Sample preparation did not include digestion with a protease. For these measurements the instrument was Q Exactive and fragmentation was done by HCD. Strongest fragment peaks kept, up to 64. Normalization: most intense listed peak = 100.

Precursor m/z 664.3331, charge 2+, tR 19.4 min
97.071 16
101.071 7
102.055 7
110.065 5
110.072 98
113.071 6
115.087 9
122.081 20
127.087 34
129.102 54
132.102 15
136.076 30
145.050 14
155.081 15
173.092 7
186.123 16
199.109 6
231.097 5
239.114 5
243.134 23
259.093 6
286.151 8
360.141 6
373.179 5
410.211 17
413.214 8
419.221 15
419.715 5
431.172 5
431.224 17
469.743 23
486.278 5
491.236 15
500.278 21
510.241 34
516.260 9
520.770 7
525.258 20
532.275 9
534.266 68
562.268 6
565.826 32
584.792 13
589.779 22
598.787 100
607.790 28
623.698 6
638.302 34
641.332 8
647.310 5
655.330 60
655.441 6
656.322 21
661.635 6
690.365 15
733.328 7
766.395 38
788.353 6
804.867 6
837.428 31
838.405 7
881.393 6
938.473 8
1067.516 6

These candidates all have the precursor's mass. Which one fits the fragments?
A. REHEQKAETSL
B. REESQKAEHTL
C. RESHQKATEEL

Choose C, RESHQKATEEL. b and y ions that find a matching peak: 3 for A, 3 for B and 16 for C.

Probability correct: 99%
Annotated peaks: 132.10 = y1, 491.24 = y4, 562.27 = y5, 690.37 = y6, 286.15 = b2, 373.18 = b3, 510.24 = b4, 638.30 = b5, 766.40 = b6, 837.43 = b7, 419.22 = b7^2+, 938.47 = b8, 469.74 = b8^2+, 1067.52 = b9, 534.27 = b9^2+, 598.79 = b10^2+, 243.13 = y2-18, 410.21 = b7-18^2+, 525.26 = b9-18^2+, 589.78 = b10-18^2+, 655.33 = p-18^2+, 155.08 = AT-18 internal, 173.09 = AT internal, 231.10 = TE internal, 259.09 = EE internal, 360.14 = TEE internal, 101.07 = immonium Q, 102.06 = immonium E, 110.07 = immonium H